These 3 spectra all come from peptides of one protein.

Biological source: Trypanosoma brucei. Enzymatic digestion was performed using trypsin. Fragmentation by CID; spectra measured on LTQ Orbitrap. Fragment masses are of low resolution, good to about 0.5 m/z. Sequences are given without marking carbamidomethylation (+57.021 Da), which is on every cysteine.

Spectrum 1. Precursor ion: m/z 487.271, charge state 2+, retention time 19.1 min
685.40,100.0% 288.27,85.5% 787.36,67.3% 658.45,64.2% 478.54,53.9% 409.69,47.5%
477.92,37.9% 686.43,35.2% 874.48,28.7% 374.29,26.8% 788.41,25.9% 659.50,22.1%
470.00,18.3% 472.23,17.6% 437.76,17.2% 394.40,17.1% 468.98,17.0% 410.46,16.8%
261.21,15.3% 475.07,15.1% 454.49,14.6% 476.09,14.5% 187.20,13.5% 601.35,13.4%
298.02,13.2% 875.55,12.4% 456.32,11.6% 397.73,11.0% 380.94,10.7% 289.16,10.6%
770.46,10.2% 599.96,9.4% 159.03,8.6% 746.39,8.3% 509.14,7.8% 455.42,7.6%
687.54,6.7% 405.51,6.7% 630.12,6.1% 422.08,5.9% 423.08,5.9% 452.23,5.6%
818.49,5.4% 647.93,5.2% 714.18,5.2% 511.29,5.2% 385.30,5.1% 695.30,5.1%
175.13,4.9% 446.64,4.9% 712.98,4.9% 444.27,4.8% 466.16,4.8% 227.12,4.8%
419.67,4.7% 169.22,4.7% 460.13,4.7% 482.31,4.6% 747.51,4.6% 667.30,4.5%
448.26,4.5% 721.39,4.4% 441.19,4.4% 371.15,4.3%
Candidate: VSEGVQLGGK
Reliability: near certain
Annotation: 288.27 -> a3, 787.36 -> y8, 658.45 -> y7, 478.54 -> p-18^2+, 874.48 -> y9, 374.29 -> y4, 788.41 -> y8 13C, 659.50 -> y7 13C, 472.23 -> b5, 437.76 -> y9^2+, 394.40 -> y8^2+, 261.21 -> y3, 187.20 -> b2, 601.35 -> y6, 875.55 -> y9 13C, 770.46 -> b8, 695.30 -> b7-18, 444.27 -> a5, 169.22 -> b2-18

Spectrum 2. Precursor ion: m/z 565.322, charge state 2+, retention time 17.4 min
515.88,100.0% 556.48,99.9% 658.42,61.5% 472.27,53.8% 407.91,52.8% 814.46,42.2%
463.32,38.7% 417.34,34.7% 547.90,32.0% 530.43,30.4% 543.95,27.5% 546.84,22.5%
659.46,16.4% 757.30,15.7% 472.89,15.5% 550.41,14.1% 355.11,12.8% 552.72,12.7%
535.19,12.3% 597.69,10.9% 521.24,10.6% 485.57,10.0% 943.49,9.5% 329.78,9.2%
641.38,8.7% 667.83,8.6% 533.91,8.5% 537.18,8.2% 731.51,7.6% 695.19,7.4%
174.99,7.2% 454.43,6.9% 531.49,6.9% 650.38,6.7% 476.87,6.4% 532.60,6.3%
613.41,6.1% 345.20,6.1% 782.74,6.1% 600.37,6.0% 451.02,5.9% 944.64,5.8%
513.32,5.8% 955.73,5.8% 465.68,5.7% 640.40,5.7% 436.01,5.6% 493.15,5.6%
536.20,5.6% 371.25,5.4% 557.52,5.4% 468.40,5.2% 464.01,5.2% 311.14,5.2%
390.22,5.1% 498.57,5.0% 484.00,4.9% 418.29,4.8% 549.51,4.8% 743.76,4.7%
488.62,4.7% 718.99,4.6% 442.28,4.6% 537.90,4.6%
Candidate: VSEGVQLGGKR
Reliability: near certain
Annotation: 515.88 -> y10^2+, 556.48 -> p-18^2+, 658.42 -> y6, 472.27 -> b5, 407.91 -> y8^2+, 814.46 -> y8, 417.34 -> y4, 530.43 -> y5, 659.46 -> y6 13C, 757.30 -> y7, 355.11 -> b4-18, 943.49 -> y9, 329.78 -> y6^2+, 641.38 -> y6-17, 174.99 -> y1, 531.49 -> y5 13C, 345.20 -> a4, 600.37 -> b6, 944.64 -> y9 13C, 513.32 -> y5-17, 955.73 -> b10, 418.29 -> y4 13C

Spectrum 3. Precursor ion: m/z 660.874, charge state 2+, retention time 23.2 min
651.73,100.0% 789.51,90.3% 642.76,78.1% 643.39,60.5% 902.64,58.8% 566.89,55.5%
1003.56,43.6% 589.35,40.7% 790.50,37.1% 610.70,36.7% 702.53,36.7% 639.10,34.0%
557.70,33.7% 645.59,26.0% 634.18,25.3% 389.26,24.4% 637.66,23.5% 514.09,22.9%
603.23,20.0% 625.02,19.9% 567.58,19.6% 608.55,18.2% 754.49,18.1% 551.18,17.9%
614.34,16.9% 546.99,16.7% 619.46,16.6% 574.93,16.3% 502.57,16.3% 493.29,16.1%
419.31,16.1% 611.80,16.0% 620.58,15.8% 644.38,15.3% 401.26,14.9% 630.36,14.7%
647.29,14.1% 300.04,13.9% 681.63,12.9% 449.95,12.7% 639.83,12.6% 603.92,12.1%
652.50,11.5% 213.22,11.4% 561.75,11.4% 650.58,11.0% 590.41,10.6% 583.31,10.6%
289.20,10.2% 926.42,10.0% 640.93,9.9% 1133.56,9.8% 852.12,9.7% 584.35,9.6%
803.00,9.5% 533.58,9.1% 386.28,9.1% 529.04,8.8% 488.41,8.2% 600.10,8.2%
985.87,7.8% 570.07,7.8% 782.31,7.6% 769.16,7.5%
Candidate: TSETLSLTVGGKK
Reliability: near certain
Annotation: 651.73 -> p-18^2+, 789.51 -> y8, 902.64 -> y9, 566.89 -> y11^2+, 1003.56 -> y10, 589.35 -> y6, 790.50 -> y8 13C, 610.70 -> y12^2+, 702.53 -> y7, 389.26 -> y4, 502.57 -> y10^2+, 419.31 -> b4, 401.26 -> b4-18, 300.04 -> b3-18, 590.41 -> y6 13C, 488.41 -> y5

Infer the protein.
Trans-sialidase (Tb07.25D22.110, Q57XJ2).

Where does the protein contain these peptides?
VSEGVQLGGK (561-570), VSEGVQLGGKR (561-571), TSETLSLTVGGKK (623-635).

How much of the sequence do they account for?
3% coverage, from 24 of 771 residues.